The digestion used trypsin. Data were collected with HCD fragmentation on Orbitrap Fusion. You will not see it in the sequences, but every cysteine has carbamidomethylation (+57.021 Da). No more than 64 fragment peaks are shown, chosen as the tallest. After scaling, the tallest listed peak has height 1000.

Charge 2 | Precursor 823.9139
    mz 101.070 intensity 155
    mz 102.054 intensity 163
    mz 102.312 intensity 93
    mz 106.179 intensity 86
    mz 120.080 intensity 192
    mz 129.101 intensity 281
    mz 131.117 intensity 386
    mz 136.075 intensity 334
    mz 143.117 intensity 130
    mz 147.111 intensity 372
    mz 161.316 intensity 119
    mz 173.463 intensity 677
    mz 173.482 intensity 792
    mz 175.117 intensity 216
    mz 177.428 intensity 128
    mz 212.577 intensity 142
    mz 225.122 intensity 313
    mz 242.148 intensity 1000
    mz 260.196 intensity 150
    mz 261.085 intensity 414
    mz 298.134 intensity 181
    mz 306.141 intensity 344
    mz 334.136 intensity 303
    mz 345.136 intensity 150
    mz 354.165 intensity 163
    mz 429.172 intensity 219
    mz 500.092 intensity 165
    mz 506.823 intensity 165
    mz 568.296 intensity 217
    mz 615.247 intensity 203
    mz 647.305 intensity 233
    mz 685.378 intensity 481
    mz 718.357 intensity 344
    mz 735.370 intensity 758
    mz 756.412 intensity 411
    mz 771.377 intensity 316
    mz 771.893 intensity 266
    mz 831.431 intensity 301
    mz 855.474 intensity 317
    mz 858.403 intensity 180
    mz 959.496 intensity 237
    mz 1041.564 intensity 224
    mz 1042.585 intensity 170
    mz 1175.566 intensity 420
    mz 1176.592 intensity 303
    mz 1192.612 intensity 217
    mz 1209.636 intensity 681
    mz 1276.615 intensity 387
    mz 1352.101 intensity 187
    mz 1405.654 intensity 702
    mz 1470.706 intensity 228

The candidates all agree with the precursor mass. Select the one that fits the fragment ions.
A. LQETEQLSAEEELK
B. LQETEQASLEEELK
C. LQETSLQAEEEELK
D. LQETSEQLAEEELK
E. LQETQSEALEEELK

D, peptide LQETSEQLAEEELK. A count of matched b and y ions gives 7 for A, 6 for B, 6 for C, 9 for D and 7 for E.

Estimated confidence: 99%
Peaks accounted for: 242.148 b2+, 1405.654 y12+, 1175.566 y10+, 1276.615 y11+, 147.111 y1+, 718.357 y6+, 225.122 b2-NH3+, 831.431 y7+, 129.101 y1-H2O+, 959.496 y8+, 102.054 Imm-E, 354.165 b3-NH3+, 101.070 Imm-Q, 345.136 internal SEQ, 260.196 y2+